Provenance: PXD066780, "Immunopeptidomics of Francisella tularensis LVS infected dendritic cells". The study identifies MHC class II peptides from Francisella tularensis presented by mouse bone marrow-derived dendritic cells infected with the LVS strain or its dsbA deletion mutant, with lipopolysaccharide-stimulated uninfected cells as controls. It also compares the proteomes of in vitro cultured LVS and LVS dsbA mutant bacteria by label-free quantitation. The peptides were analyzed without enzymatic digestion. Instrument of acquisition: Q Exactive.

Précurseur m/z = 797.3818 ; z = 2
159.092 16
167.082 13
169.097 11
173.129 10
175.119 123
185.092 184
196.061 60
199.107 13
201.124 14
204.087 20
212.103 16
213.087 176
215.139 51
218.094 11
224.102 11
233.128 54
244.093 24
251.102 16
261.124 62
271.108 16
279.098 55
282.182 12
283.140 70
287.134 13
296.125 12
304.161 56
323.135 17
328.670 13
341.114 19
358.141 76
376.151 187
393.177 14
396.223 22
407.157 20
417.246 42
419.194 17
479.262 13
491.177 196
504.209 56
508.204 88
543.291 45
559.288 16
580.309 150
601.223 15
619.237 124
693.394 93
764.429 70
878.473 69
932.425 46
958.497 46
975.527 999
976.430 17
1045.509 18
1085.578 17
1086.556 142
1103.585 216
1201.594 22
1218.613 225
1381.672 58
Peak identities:
175.119 y1
304.161 y2
417.246 y3
580.309 y4
693.394 y5
764.429 y6
878.473 y7
975.527 y8
1103.585 y9
1218.613 y10
1381.672 y11
213.087 b2
376.151 b3
491.177 b4
619.237 b5
287.134 y2-NH3
958.497 y8-NH3
479.262 y8-H2O^2
1085.578 y9-H2O
1086.556 y9-NH3
543.291 y9-H2O^2
1201.594 y10-NH3
358.141 b3-H2O
601.223 b5-H2O
185.092 a2
212.103 int. PN
233.128 int. PY-CO
244.093 int. DQ
251.102 int. YD-CO
261.124 int. PY
279.098 int. YD
283.140 int. PNA
396.223 int. PNAI
407.157 int. YDQ
504.209 int. PYDQ
559.288 int. PNAIY
Sequence: DPYDQPNAIYIER
Posterior probability: 99%
Mods: none
Mass error: +1.2 ppm
Matched intensity: 88%
Backbone bonds with an ion: 11 of 12
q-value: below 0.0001
Taxon: Mus musculus
Measured neutral mass: 1592.749 Da